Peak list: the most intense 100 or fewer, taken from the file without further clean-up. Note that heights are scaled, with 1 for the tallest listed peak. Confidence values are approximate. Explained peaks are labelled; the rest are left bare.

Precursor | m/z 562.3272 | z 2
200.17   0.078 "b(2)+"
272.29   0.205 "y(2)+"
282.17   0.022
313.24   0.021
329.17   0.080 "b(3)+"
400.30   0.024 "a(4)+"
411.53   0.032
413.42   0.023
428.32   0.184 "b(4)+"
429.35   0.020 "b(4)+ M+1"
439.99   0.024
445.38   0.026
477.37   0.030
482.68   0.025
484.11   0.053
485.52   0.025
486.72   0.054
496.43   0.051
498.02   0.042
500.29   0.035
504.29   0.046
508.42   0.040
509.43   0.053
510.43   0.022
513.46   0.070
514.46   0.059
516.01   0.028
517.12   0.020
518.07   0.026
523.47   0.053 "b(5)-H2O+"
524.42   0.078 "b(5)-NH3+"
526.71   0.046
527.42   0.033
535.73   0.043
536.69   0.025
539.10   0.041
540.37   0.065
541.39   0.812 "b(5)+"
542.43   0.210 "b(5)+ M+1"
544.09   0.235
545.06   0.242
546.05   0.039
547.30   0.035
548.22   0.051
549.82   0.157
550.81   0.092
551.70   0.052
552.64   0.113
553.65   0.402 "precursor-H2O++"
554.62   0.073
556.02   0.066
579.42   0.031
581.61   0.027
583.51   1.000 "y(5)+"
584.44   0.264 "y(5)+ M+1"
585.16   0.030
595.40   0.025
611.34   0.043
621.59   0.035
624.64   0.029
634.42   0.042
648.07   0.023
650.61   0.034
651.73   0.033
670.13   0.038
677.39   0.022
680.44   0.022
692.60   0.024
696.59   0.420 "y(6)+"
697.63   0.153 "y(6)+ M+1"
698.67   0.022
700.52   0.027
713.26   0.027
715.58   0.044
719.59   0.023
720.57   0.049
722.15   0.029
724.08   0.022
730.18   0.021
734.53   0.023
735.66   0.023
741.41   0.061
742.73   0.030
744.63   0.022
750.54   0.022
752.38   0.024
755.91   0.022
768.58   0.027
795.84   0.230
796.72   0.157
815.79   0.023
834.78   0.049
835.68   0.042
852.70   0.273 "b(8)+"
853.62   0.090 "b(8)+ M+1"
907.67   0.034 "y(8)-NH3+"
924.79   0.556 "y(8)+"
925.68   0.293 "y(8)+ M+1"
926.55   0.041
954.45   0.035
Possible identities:
1) AQEVLPTIPR, probability 99%
Modified residues: none
Monoisotopic mass: 1122.6397 Da
Precursor error: +0.1 ppm
Bond coverage: 5 of 9
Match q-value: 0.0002
Source protein: Beta'-coat protein (SELMODRAFT_77968, D8QUM2)
Protein positions: 601-610
Organism: Selaginella moellendorffii

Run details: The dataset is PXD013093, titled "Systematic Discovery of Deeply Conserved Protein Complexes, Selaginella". The origin of the sample is Selaginella moellendorffii. Recorded for this sample: run type: fraction series; material: green tissue; extract: native protein extract, size exclusion chromatography; fraction: SEC fraction 03. The digestion used trypsin. The mass spectrometer used for acquisition was Orbitrap Fusion Lumos. Fragments were measured at unit resolution, so match them within 0.5 m/z.